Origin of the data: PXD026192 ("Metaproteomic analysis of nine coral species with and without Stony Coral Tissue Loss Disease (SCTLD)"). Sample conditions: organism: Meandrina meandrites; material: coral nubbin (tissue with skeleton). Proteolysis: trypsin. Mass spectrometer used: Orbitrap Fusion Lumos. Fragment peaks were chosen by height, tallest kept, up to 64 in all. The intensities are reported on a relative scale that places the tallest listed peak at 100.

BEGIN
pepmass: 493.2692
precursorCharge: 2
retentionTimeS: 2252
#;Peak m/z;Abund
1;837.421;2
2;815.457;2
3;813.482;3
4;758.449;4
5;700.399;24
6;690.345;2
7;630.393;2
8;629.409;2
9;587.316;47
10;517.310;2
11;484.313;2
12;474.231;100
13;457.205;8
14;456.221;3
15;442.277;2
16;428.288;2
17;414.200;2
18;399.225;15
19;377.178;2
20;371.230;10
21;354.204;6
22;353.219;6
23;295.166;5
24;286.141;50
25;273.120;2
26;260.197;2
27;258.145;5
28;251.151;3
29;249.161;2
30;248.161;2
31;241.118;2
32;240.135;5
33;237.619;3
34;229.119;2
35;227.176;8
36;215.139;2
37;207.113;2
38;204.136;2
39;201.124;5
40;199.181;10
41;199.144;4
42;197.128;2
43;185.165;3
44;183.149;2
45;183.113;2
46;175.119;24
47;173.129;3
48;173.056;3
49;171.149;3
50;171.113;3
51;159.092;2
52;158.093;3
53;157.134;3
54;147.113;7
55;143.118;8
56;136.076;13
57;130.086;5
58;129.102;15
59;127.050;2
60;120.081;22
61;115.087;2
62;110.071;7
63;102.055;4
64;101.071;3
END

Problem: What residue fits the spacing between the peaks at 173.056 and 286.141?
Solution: The match is leucine or isoleucine (L/I): gap 113.085, residue mass 113.084.

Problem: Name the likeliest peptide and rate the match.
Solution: GDLLIPSDR
Chance of being right: 99%
Lower-ranked matches: none

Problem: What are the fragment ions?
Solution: 175.119 -> y1 | 377.178 -> y3 | 474.231 -> y4 | 237.619 -> y4^2+ | 587.316 -> y5 | 700.399 -> y6 | 813.482 -> y7 | 173.056 -> b2 | 286.141 -> b3 | 399.225 -> b4 | 158.093 -> y1-NH3 | 273.120 -> y2-NH3 | 456.221 -> y4-H2O | 457.205 -> y4-NH3 | 258.145 -> a3 | 371.230 -> a4 | 199.181 -> int(LL-CO) | 201.124 -> int(DL-CO) | 227.176 -> int(LL) | 229.119 -> int(DL)